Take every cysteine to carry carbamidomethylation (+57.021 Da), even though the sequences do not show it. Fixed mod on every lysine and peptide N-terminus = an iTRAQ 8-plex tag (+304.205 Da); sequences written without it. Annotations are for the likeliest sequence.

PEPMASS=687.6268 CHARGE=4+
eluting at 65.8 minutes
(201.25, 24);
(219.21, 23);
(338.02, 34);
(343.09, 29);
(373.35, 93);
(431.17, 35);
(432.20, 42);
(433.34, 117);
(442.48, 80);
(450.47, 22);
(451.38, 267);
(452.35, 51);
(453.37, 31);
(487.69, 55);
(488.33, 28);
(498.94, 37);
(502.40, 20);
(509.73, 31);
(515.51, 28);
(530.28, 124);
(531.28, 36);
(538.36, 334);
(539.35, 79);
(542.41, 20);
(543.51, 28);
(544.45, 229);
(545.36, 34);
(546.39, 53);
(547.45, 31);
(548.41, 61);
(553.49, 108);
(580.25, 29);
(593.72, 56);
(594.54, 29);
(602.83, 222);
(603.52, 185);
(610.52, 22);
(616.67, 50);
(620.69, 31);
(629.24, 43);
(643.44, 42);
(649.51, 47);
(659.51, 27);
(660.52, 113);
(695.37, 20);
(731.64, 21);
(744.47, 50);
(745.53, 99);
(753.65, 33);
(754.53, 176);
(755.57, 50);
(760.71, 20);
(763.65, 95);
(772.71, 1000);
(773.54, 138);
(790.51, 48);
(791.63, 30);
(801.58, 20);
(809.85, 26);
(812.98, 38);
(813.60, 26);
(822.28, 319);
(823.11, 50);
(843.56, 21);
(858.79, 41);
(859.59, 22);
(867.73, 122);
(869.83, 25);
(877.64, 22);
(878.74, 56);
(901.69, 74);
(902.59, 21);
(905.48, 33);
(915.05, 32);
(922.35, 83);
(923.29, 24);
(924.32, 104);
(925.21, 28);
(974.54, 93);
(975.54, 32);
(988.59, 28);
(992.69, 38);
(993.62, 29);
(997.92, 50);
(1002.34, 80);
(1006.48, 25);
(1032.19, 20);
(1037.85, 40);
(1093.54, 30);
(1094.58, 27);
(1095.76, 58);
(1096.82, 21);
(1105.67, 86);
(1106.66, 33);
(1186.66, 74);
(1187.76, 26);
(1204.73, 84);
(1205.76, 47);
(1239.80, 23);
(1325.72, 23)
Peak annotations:
| m/z | ion |
|---|---|
| 451.38 | y1 +K |
| 538.36 | y2 +S |
| 754.53 | y4 +SE |
| 772.71 | y11²⁺ |
| 822.28 | y12²⁺ +V |
| 878.74 | y13²⁺ +L |
| 922.35 | y14²⁺ +S |
| 1002.34 | y15²⁺ +C |
| 433.34 | b1 +Q |
| 546.39 | b2 +L |
| 745.53 | b4 +QA |
| 373.35 | b4²⁺ |
| 905.48 | b5 +C |
| 992.69 | b6 +S |
| 1105.67 | b7 +L |
| 553.49 | b7²⁺ |
| 1204.73 | b8 +V |
| 602.83 | b8²⁺ |
| 867.73 | b13²⁺ |
| 924.32 | b14²⁺ +I |
| 763.65 | y11-H2O²⁺ |
| 974.54 | b6-H2O |
| 452.35 | y1 M+1 |
| 539.35 | y2 M+1 |
| 755.57 | y4 M+1 |
| 993.62 | b6 M+1 |
| 1106.66 | b7 M+1 |
| 1205.76 | b8 M+1 |
Rank 1: QLQACSLVPGFIDIFSESK (confident, 99%)
Molecular formula: C110[13C]14H199N29[15N]2O36S | Calculated monoisotopic mass: 2746.4825 Da | Matched intensity: 56% | Observed mass: 2746.478 Da

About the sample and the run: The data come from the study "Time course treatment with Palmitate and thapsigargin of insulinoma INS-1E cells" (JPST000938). Species of origin: Rattus rattus. Recorded for this sample: material: INS-1E insulinoma cells; strain: INS-1E. Digested with trypsin. The measurements used LTQ Orbitrap Velos as the mass spectrometer and CID for fragmentation. Fragments were measured at unit resolution, so match them within 0.5 m/z.